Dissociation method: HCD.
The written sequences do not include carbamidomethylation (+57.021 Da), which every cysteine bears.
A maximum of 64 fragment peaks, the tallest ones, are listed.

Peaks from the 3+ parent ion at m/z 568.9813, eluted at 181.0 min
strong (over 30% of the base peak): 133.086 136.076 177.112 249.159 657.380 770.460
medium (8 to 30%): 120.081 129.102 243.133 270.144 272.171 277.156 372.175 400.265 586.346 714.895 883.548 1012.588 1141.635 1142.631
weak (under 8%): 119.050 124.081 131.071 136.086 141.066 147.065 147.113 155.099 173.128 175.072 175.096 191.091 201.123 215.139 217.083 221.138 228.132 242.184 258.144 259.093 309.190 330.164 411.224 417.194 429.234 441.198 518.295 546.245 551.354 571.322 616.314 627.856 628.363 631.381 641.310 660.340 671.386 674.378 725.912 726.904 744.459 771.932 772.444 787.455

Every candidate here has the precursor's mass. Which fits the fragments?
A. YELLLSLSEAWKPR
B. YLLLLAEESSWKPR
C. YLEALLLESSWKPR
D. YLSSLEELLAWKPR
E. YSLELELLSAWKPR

The answer is YLSSLEELLAWKPR, option D. Matching the b and y ions to the spectrum gives 4 for A, 5 for B, 5 for C, 13 for D and 5 for E.

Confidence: 99%
Labelled peaks: {"136.076": "immonium Y", "173.128": "int LS-CO", "175.072": "int SS", "201.123": "int LS", "215.139": "int LE-CO", "243.133": "int LE", "249.159": "a2", "259.093": "int EE", "272.171": "y2", "277.156": "b2", "330.164": "int SLE", "372.175": "int LEE", "400.265": "y3", "417.194": "int SSLE", "571.322": "y9++", "586.346": "y4", "627.856": "y10++", "628.363": "y10++ 13C", "657.380": "y5", "671.386": "y11++", "714.895": "y12++", "770.460": "y6", "883.548": "y7", "1012.588": "y8", "1141.635": "y9", "1142.631": "y9 13C"}